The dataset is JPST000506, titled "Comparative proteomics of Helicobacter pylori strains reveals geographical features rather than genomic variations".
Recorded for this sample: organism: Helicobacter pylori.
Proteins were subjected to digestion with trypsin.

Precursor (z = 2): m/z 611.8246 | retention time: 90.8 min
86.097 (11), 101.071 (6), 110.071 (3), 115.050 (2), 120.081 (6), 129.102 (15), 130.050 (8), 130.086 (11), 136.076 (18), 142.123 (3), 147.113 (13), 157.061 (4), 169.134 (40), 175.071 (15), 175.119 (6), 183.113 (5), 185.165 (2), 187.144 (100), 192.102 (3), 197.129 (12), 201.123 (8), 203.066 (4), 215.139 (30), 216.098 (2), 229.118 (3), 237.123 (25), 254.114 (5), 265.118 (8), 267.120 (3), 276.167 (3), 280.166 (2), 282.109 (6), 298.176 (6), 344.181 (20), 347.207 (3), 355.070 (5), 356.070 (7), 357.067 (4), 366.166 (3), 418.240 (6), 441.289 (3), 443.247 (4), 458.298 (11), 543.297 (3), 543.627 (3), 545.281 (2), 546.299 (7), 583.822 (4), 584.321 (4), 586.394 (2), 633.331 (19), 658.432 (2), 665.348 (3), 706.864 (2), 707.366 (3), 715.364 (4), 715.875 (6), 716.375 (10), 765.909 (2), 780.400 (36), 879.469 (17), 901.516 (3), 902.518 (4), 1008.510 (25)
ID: TIEVFSQAATR - 99%
Mods: none | Formula: C53H87N15O18 | Calculated monoisotopic mass: 1221.6354 Da | Matched intensity: 53% | Order not shown by the fragments: T1-I2
Ions assigned:
86.10 imm L/I
101.07 imm Q
120.08 imm F
175.12 y_1+
187.14 a_2+
197.13 b_2-H2O+
201.12 internal EV-CO
215.14 b_2+
216.10 internal SQ
229.12 internal EV
276.17 y_2+
344.18 b_3+
347.21 y_3+
418.24 y_4+
443.25 b_4+
546.30 y_5+
633.33 y_6+
780.40 y_7+
879.47 y_8+
1008.51 y_9+